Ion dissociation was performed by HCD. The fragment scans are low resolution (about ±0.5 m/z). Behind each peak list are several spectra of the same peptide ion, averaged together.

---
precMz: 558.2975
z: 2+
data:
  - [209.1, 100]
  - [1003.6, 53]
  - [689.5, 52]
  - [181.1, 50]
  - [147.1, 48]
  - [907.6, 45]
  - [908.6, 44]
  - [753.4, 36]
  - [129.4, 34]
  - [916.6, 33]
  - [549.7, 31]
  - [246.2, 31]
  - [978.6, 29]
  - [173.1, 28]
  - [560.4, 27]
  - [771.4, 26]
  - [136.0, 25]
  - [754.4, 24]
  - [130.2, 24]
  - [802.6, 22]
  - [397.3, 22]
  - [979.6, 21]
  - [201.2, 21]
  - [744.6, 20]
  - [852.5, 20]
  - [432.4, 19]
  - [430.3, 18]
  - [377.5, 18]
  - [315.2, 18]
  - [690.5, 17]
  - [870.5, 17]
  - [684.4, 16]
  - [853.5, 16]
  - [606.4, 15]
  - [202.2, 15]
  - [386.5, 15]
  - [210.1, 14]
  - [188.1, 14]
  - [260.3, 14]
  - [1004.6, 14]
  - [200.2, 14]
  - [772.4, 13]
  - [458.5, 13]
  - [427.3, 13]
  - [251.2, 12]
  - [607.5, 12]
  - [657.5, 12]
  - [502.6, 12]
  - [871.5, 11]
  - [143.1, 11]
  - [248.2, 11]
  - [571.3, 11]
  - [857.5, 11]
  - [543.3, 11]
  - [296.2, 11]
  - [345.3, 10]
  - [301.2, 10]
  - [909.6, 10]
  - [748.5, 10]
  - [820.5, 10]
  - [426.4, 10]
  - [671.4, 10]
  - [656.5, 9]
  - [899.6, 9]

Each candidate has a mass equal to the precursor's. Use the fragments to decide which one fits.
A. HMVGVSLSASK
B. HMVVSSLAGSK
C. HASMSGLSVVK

C. Match counts for b and y ions: 4 for A, 5 for B and 17 for C.

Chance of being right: 0.99
Fragment annotation: 147.1 = y1+ | 246.2 = y2+ | 345.3 = y3+ | 432.4 = y4+ | 689.5 = y7+ | 820.5 = y8+ | 907.6 = y9+ | 978.6 = y10+ | 209.1 = b2+ | 296.2 = b3+ | 427.3 = b4+ | 571.3 = b6+ | 684.4 = b7+ | 771.4 = b8+ | 870.5 = b9+ | 671.4 = y7-H2O+ | 753.4 = b8-H2O+ | 852.5 = b9-H2O+ | 181.1 = a2+ | 549.7 = precursor-H2O++ | 690.5 = y7+ isotope | 772.4 = b8+ isotope | 871.5 = b9+ isotope | 979.6 = y10+ isotope